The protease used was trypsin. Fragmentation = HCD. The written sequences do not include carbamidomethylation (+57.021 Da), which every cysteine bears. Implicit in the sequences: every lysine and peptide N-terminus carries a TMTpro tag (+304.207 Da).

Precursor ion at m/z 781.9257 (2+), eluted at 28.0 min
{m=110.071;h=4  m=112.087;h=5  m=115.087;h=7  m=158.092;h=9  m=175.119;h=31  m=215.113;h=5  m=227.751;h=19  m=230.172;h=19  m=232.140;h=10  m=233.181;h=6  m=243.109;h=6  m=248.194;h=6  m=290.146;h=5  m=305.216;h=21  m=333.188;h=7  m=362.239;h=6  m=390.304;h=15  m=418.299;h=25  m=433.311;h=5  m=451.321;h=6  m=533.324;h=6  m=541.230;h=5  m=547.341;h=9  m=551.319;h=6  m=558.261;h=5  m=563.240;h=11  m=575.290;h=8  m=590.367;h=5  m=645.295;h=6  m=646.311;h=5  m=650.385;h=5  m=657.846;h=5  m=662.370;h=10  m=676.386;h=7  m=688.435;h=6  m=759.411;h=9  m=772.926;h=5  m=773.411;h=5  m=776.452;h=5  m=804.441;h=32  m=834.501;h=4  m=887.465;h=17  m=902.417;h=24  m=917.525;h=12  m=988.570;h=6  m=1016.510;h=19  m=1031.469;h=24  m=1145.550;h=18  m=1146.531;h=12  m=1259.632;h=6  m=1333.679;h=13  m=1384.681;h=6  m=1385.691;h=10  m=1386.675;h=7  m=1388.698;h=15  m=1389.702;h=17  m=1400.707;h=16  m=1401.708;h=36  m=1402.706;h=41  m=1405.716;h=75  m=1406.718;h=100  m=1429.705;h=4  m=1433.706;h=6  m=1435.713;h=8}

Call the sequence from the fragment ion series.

The 2+ precursor ion, m/z 781.9257, has neutral mass 1561.837 Da.

The y ions, taken from the C-terminus, build up from water plus a proton (19.018):
y1 175.119: +156.101 = R
y2 232.140: +57.021 = G
y3 333.188: +101.048 = T
y5 575.290: +242.102 = maybe N + Q; order not shown
y7 759.411: +184.121 = maybe A + L/I; order not shown
y8 887.465: +128.054 = Q
y9 1016.510: +129.045 = E
y10 1145.550: +129.040 = E
The last y ion falls 417.29 short of MH+, which corresponds to L/I with the terminal +304.21

b series, N-terminal residue first, counted from a proton (1.007):
b1 418.299: +417.292 = L/I with the terminal +304.21
b2 547.341: +129.042 = E
b3 676.386: +129.045 = E
b4 804.441: +128.055 = Q
b5 917.525: +113.084 = L/I
b6 988.570: +71.045 = A

What the steps support is LEEQLA{242.102}TGR; they leave the rest open. Each L may be isoleucine.

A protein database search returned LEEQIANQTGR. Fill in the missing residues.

242.102 Da is NQ, whose residues add up to 242.102.
The peptide's calculated mass is 1561.838 Da.

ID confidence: 99%
Annotated peaks: 112.087 -> Imm-R-NH3, 158.092 -> y1-NH3, 175.119 -> y1, 215.113 -> y2-NH3, 232.140 -> y2, 305.216 -> intact tag, 333.188 -> y3, 390.304 -> a1, 418.299 -> b1, 547.341 -> b2, 558.261 -> y5-NH3, 575.290 -> y5, 676.386 -> b3, 759.411 -> y7, 772.926 -> precursor-H2O^2, 773.411 -> precursor-NH3^2, 776.452 -> a4, 804.441 -> b4, 887.465 -> y8, 917.525 -> b5, 988.570 -> b6, 1016.510 -> y9, 1145.550 -> y10